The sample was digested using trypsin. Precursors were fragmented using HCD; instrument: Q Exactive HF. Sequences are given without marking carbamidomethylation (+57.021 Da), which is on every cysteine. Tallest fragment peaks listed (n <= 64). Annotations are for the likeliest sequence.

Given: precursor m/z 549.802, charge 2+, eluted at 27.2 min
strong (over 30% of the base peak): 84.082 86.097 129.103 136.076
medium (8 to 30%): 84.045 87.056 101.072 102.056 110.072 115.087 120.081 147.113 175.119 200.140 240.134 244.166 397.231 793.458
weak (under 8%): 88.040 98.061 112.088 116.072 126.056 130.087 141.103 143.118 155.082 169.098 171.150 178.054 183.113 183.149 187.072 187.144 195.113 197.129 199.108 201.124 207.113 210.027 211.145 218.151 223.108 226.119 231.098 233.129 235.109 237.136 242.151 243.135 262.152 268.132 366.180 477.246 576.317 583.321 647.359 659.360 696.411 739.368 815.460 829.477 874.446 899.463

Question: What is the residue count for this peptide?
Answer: The peptide has 10 residues.

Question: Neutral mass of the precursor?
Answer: First m/z − 1.00728, then × 2: 1097.589 Da.

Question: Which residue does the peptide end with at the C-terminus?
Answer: K = lysine.

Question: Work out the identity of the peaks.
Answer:
- imm(E-H2O), 84.05
- imm(K-NH3), 84.08
- imm(L/I), 86.10
- imm(E), 102.06
- imm(H), 110.07
- a(2)+, 115.09
- y(1)-H2O+, 129.10
- y(1)-NH3+, 130.09
- imm(Y), 136.08
- y(1)+, 147.11
- internal PL-CO, 183.15
- y(2)-H2O+, 200.14
- y(2)-NH3+, 201.12
- internal AY-CO, 207.11
- internal PL, 211.15
- y(2)+, 218.15
- internal AY, 235.11
- internal HV, 237.14
- internal LE, 243.14
- internal EHV, 366.18
- y(7)++, 397.23
- internal PLEH, 477.25
- internal PLEHV, 576.32
- y(5)+, 583.32
- y(6)+, 696.41
- y(7)+, 793.46

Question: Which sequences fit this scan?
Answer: AAYPLEHVAK - 99%